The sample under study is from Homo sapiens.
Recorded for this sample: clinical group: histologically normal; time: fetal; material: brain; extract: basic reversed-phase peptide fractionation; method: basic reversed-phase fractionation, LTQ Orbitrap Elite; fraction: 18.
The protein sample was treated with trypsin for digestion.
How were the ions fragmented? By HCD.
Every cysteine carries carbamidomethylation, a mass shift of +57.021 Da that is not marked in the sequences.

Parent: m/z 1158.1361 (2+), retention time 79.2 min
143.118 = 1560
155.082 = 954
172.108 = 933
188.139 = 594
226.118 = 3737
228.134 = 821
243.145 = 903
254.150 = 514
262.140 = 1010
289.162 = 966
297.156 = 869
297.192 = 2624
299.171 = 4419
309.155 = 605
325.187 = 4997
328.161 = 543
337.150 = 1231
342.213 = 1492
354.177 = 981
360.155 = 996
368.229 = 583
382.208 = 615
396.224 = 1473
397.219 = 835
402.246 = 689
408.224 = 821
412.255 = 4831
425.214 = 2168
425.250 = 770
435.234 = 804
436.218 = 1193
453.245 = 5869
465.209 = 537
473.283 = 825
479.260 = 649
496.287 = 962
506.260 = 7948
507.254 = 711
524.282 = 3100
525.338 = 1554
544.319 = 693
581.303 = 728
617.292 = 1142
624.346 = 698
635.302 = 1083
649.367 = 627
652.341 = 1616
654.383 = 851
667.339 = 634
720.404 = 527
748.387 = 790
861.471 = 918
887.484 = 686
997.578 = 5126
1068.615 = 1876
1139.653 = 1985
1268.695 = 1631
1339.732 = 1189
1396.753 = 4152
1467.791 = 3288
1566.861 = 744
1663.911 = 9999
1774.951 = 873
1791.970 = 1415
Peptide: GAAPGAVQPVAGAEAAPAATLAALGGR
Estimated probability: 98%
Formula: C100H167N31O32; Calculated monoisotopic mass: 2314.2393 Da; Explained intensity: 64%; Cleavages seen: 17 of 26; Protein match: Microtubule cross-linking factor 3 (MTCL3, Q5TF21); Position in protein: 112-138; Species: Homo sapiens; Order not fixed by the main ion series: G1-P4, P17-L21, G25-R27
Identified fragments:
143.118 = 1560 = unknown
155.082 = 954 = int(PG)
172.108 = 933 = a3+
188.139 = 594 = unknown
226.118 = 3737 = int(QP)
228.134 = 821 = int(VQ)
243.145 = 903 = unknown
254.150 = 514 = unknown
262.140 = 1010 = unknown
289.162 = 966 = y3+
297.156 = 869 = b4+
297.192 = 2624 = unknown
299.171 = 4419 = int(AVQ)
309.155 = 605 = unknown
325.187 = 4997 = int(VQP)
328.161 = 543 = unknown
337.150 = 1231 = unknown
342.213 = 1492 = unknown
354.177 = 981 = b5+
360.155 = 996 = unknown
368.229 = 583 = unknown
382.208 = 615 = unknown
396.224 = 1473 = int(AVQP)
397.219 = 835 = a6+
402.246 = 689 = y4+
408.224 = 821 = unknown
412.255 = 4831 = unknown
425.214 = 2168 = b6+
425.250 = 770 = unknown
435.234 = 804 = unknown
436.218 = 1193 = unknown
453.245 = 5869 = int(PGAVQ)
465.209 = 537 = unknown
473.283 = 825 = y5+
479.260 = 649 = unknown
496.287 = 962 = a7+
506.260 = 7948 = unknown
507.254 = 711 = unknown
524.282 = 3100 = b7+
525.338 = 1554 = unknown
544.319 = 693 = y6+
581.303 = 728 = unknown
617.292 = 1142 = unknown
624.346 = 698 = a8+
635.302 = 1083 = unknown
649.367 = 627 = unknown
652.341 = 1616 = b8+
654.383 = 851 = unknown
667.339 = 634 = unknown
720.404 = 527 = unknown
748.387 = 790 = unknown
861.471 = 918 = unknown
887.484 = 686 = y20-H2O++
997.578 = 5126 = y11+
1068.615 = 1876 = y12+
1139.653 = 1985 = y13+
1268.695 = 1631 = y14+
1339.732 = 1189 = y15+
1396.753 = 4152 = y16+
1467.791 = 3288 = y17+
1566.861 = 744 = y18+
1663.911 = 9999 = y19+
1774.951 = 873 = y20-NH3+
1791.970 = 1415 = y20+